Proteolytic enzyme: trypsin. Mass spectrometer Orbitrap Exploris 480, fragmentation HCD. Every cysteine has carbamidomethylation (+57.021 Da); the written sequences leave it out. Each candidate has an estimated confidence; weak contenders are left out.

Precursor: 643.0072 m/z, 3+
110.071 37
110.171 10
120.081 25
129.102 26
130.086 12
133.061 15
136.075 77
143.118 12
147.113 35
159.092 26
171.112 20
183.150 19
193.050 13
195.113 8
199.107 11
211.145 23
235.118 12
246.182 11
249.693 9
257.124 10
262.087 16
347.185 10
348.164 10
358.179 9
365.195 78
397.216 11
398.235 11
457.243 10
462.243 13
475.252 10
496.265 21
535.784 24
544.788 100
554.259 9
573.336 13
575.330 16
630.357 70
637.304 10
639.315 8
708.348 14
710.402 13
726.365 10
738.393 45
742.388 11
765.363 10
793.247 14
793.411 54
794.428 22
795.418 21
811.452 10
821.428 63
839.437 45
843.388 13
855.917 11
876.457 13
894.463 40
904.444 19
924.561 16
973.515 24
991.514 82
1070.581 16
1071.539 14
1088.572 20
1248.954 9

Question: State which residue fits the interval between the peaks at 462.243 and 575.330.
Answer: gap=113.087; residue=leucine or isoleucine (L/I); residue mass=113.084

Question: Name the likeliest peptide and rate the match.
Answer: INHPLYTPPTYGAQQVK (prob. 99%)

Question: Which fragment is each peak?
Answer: 110.07 (immonium H), 129.10 (y1-H2O), 130.09 (y1-NH3), 136.08 (immonium Y), 147.11 (y1), 171.11 (TP-CO internal), 183.15 (PL-CO internal), 195.11 (PP internal), 199.11 (TP internal), 211.15 (PL internal), 235.12 (HP internal), 246.18 (y2), 257.12 (QQ internal), 347.19 (b3-H2O), 348.16 (b3-NH3), 365.20 (b3), 397.22 (y7++), 462.24 (b4), 475.25 (PLYT internal), 496.27 (y9++), 535.78 (y10-H2O++), 544.79 (y10++), 573.34 (y5), 575.33 (b5), 630.36 (y6), 710.40 (a6), 738.39 (b6), 793.41 (y7), 821.43 (b7-H2O), 839.44 (b7), 876.46 (y8-H2O), 894.46 (y8), 973.52 (y9-H2O), 991.51 (y9), 1070.58 (y10-H2O), 1071.54 (y10-NH3), 1088.57 (y10)

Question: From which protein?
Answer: Very-long-chain enoyl-CoA reductase (TECR, Q9NZ01), residues 179 to 195.

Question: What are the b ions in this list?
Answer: b3, b4, b5, b6 and b7.

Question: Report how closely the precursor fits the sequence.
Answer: That is an error of -0.1 ppm, since the calculated m/z is 643.0073.